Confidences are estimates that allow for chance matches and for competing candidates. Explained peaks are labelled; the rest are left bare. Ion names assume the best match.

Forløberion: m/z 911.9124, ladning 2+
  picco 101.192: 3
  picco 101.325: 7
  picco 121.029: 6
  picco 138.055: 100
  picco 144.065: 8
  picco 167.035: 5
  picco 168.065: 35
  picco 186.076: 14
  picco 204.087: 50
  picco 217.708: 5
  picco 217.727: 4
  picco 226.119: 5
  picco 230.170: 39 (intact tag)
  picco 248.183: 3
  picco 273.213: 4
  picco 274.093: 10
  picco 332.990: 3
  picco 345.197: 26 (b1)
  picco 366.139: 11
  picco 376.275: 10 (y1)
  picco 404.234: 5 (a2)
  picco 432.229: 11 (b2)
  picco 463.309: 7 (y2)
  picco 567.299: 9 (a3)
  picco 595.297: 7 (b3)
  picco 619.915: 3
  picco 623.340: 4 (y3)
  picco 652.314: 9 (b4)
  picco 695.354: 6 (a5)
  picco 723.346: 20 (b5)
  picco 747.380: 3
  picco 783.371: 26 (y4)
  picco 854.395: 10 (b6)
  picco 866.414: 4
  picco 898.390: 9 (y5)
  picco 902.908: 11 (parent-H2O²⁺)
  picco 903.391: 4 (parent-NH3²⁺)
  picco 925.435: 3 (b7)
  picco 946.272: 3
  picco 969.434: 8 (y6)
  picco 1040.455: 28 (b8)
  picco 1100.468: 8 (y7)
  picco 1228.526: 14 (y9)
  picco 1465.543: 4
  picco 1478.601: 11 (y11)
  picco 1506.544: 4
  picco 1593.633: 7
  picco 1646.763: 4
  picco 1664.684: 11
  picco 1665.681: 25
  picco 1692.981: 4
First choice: (+229.16)-DSYGAMADC(+57.02)C(+57.02)SK(+229.16)
Est. probability: 99%
Theoretical neutral mass: 1821.8101 Da
Error: +0.1 ppm
Matched intensity: 45%
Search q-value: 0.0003
Source protein: Albumin (ALB, P19121)
Species: Gallus gallus
Measured neutral mass: 1821.810 Da
Order not shown by the fragments: none

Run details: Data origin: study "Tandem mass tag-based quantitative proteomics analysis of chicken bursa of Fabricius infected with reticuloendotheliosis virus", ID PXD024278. Sample from Gallus gallus. Conditions of this sample: strain: specific-pathogen-free chicken; material: bursa of Fabricius; fraction: 5. Proteins were digested with trypsin. Mass spectrometer Q Exactive Plus, fragmentation HCD.